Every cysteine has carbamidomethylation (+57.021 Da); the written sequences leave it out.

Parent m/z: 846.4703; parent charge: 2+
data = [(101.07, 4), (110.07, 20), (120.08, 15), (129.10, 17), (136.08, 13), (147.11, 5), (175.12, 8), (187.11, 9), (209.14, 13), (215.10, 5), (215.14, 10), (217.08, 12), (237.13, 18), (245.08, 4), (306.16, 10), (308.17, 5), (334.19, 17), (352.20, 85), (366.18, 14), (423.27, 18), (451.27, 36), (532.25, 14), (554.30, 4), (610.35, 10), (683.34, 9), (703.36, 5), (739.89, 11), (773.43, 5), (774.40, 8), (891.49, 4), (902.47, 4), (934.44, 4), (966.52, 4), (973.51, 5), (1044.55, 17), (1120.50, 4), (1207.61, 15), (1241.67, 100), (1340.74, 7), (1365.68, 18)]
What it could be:
  LTHVPTGIVAAIQDEK [high, 90%]
Calculated monoisotopic mass: 1690.9254 Da
Share of listed intensity explained: 65%
Bond coverage: 6 of 15
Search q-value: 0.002
Neutral mass: 1690.926 Da
Order not shown by the fragments: L1-T2, P5-V9, A11-E15
Labelled peaks:
* 1241.67 = y12
* 352.20 = b3
* 451.27 = b4
* 110.07 = Imm-H
* 237.13 = int. HV
* 423.27 = a4
* 129.10 = y1-H2O
* 334.19 = b3-H2O
* 209.14 = int. HV-CO
* 217.08 = int. DE-CO
* 215.14 = b2
* 774.40 = y7
* 1340.74 = y13
* 147.11 = y1
* 703.36 = y6
* 245.08 = int. DE
* 101.07 = Imm-Q

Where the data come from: Sample conditions: organism: microbial mat metagenome (Epsilon- and Gammaproteobacteria); material: filamentous microbial biofilm; setting: shallow-water marine gas vent, about 3 m depth; extract: total protein, Laemmli buffer and urea, in-gel trypsin digest; method: label-free nanoLC-MS/MS, C18, Q Exactive HF, data-dependent acquisition. Proteins were proteolysed with trypsin.